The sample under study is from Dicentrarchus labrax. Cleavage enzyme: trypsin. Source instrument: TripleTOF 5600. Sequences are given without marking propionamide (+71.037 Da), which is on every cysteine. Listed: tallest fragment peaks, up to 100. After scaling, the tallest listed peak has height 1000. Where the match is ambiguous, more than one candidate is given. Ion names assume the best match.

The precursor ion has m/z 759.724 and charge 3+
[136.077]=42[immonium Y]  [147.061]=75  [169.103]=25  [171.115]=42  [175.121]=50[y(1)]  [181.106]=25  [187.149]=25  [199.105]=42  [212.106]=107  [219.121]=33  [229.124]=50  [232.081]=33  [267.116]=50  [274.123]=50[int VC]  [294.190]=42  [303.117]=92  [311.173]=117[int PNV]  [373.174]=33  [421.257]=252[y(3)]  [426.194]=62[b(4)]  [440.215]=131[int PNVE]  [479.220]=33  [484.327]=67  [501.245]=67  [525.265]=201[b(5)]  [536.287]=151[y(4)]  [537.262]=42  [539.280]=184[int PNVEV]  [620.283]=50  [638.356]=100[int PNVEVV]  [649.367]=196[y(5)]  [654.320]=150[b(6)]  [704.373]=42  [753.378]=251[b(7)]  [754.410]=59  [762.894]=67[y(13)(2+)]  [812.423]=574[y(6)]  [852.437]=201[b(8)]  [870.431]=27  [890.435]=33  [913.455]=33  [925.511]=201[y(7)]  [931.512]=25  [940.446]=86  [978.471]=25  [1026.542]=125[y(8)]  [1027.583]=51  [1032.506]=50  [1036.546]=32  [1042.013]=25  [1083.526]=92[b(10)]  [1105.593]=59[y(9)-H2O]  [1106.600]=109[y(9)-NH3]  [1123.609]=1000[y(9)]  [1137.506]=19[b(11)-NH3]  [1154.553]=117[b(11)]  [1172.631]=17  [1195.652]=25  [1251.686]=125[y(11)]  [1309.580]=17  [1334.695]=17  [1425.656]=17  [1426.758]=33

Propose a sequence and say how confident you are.
VDPNVEVVCGAPTIYLDFVR
How sure: firm

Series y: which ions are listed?
y1, y3, y4, y5, y6, y7, y8, y9, y11 and y13.